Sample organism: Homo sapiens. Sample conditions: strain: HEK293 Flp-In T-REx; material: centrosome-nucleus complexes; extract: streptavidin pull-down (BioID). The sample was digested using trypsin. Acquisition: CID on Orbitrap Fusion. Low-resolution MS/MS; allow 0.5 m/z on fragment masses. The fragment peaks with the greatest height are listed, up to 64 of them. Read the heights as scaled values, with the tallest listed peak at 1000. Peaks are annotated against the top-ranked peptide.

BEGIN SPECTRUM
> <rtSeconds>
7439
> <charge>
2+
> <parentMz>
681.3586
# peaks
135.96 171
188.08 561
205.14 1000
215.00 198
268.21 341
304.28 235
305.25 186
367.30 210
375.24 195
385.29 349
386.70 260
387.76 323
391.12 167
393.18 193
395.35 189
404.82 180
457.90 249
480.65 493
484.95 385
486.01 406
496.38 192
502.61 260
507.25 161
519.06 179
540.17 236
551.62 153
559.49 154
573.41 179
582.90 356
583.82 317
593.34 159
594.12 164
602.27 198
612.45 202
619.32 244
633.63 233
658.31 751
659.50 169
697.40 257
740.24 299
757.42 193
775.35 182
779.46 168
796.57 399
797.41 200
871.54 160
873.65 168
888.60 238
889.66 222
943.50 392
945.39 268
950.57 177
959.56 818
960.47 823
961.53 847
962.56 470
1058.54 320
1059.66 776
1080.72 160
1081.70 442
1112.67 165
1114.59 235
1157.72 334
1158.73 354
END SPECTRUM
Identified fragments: y1 = 205.14, y2 = 304.28, y8 = 961.53, b8 = 888.60, b9 = 959.56, b10 = 1058.54, b11 = 1157.72, y3-H2O = 385.29, b6-H2O = 593.34, b8-NH3 = 871.54, y8 13C = 962.56
Rank 1: ITGEPLYNAVVW, 0.50; LTGEPLYNAVVW, 0.50
The sequence fits with Ile and with Leu.